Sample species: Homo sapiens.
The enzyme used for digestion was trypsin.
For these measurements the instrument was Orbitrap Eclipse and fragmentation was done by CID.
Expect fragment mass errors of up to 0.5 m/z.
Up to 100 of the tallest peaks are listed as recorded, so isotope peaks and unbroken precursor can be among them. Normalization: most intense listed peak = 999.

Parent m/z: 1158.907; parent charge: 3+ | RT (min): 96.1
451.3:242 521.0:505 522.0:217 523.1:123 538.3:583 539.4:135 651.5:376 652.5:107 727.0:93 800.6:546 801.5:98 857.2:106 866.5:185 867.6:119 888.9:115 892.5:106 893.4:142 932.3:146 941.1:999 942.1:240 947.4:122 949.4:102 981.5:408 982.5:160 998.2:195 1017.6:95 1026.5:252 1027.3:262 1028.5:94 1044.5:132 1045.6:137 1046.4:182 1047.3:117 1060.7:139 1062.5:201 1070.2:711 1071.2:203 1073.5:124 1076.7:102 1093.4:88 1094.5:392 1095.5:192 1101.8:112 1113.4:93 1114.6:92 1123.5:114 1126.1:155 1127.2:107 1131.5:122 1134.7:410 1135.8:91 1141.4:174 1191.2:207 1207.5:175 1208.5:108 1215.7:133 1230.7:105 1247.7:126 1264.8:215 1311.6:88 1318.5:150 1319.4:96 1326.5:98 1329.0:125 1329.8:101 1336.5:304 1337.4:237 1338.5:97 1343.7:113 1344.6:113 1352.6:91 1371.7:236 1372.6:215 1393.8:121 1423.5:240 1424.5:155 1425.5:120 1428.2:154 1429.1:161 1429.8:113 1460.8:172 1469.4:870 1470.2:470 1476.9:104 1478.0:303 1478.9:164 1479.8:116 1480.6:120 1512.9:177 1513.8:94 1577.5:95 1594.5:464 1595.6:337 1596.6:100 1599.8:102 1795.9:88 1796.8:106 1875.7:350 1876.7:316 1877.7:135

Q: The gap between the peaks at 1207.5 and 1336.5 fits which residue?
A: The match is glutamate (E): gap 129.0, residue mass 129.0.

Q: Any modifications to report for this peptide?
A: Yes, the following: oxidation on M9 and a TMTpro tag on K29.

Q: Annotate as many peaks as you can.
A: 451.3 (y1) | 538.3 (y2) | 539.4 (y2 M+1) | 651.5 (y3) | 652.5 (y3 M+1) | 727.0 (y11^2) | 800.6 (y12^2) | 857.2 (y13^2) | 866.5 (y5) | 867.6 (y5 M+1) | 892.5 (y14^2) | 941.1 (y15^2) | 947.4 (b8) | 981.5 (y6) | 982.5 (y6 M+1) | 998.2 (y16^2) | 1026.5 (y17^2) | 1062.5 (b19^2) | 1070.2 (y18^2) | 1094.5 (y7) | 1095.5 (y7 M+1) | 1134.7 (y19^2 or b21^2) | 1191.2 (y20^2 or b22^2) | 1207.5 (b10) | 1208.5 (b10 M+1) | 1247.7 (b23^2 or y9-17) | 1264.8 (y9 or y21^2) | 1318.5 (b11-18) | 1319.4 (b11-18 M+1) | 1329.0 (y22^2) | 1336.5 (b11) | 1337.4 (b11 M+1) | 1393.8 (y23^2) | 1423.5 (b12) | 1424.5 (b12 M+1) | 1469.4 (b27^2) | 1480.6 (b13) | 1512.9 (b28^2) | 1594.5 (b14) | 1595.6 (b14 M+1) | 1599.8 (y12) | 1875.7 (b17) | 1876.7 (b17 M+1)

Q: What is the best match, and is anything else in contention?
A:
#1 TTDEELEEM(+15.99)LESGNPAIFTSGIIDSQISK(+304.21) (prob. 99%)

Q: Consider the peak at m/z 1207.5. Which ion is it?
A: m/z 1207.5 = b10; the first 10 residues (TTDEELEEML), charge 1+.

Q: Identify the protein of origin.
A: Syntaxin-3 (STX3, Q13277), residues 160 to 188.

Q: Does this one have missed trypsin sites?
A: No site was missed.